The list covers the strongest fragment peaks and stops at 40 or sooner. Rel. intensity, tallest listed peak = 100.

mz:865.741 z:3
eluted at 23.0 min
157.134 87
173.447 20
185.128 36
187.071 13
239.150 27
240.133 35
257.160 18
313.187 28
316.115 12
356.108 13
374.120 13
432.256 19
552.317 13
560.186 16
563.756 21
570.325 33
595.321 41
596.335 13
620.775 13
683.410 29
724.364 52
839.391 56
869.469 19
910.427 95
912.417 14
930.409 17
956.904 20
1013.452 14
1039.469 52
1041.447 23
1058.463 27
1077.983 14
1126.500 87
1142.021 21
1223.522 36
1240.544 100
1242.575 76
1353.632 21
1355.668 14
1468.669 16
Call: AIQKELGEEEDINSEADEYREK
Est. probability: 99%
Modified residues: none
Chemical formula: C108H171N29O45
Calculated mass: 2594.1984 Da
Matched intensity: 84%
Cleavages seen: 15 of 21
Protein: Lon protease (lon, Q180E4)
Location: 242-263
Protein's organism: Clostridioides difficile
Stretches of unproven order: A1-I2, K4-E5, G7-E8, R20-K22
Peak identities: 1240.544 y10+, 910.427 y7+, 157.134 a2+, 1126.500 y9+, 1242.575 b11+, 839.391 y6+, 1039.469 y8+, 724.364 y5+, 595.321 y4+, 1223.522 y10-NH3+, 185.128 b2+, 570.325 b5+, 683.410 b6+, 313.187 b3+, 1353.632 y11+, 1142.021 y19++, 563.756 y9++, 956.904 y16++, 432.256 y3+, 869.469 b8+, 257.160 int. QK, 1468.669 y12+, 1355.668 b12+, 1013.452 y17++, 552.317 b5-H2O+, 187.071 int. GE, 374.120 int. EED, 620.775 y10++, 356.108 int. EED-H2O, 316.115 int. GEE

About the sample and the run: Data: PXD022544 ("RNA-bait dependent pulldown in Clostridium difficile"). Taxonomy: Clostridioides difficile 630. Sample details: strain: 630; material: cell lysate; extract: RNA-bait pull-down eluate (streptavidin beads). Digestion of the proteins employed trypsin. Note that the data were acquired on Orbitrap Fusion with HCD fragmentation.